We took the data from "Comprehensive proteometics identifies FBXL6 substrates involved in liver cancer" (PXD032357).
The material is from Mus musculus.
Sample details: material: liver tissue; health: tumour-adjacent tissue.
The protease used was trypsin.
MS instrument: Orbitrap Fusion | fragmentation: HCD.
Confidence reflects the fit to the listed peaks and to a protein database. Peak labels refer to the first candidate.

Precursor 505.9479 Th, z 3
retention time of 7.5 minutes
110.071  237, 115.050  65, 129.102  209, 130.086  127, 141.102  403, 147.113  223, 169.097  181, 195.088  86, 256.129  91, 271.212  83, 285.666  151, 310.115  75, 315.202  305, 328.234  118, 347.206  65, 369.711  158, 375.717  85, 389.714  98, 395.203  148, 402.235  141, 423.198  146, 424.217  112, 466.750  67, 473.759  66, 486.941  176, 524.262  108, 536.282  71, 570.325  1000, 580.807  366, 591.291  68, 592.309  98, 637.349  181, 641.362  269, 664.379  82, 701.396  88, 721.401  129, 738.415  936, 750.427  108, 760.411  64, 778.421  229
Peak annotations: 147.113 y1, 315.202 y3, 402.235 y4, 570.325 y6, 285.666 y6^2+, 738.415 y8, 369.711 y8^2+, 466.750 y10^2+, 524.262 y11^2+, 580.807 y12^2+, 637.349 y13^2+, 641.362 b5, 778.421 b6, 389.714 b6^2+, 473.759 b8^2+, 129.102 y1-18, 130.086 y1-17, 760.411 b6-18, 592.309 b11-18^2+, 328.234 a2, 750.427 a6, 141.102 PA-28 internal, 169.097 PA internal, 195.088 GH internal, 256.129 PAS internal, 310.115 DGH internal, 423.198 LDGH internal, 424.217 PAPAS internal, 110.071 immonium H
ID: K(gg)LLDGHPAPASPAK (confidence 99%)
Calculated mass: 1514.8205 Da
Precursor error: +0.9 ppm
Backbone bonds with an ion: 10 of 13
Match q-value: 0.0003
Protein's organism: Mus musculus
Precursor neutral mass: 1514.822 Da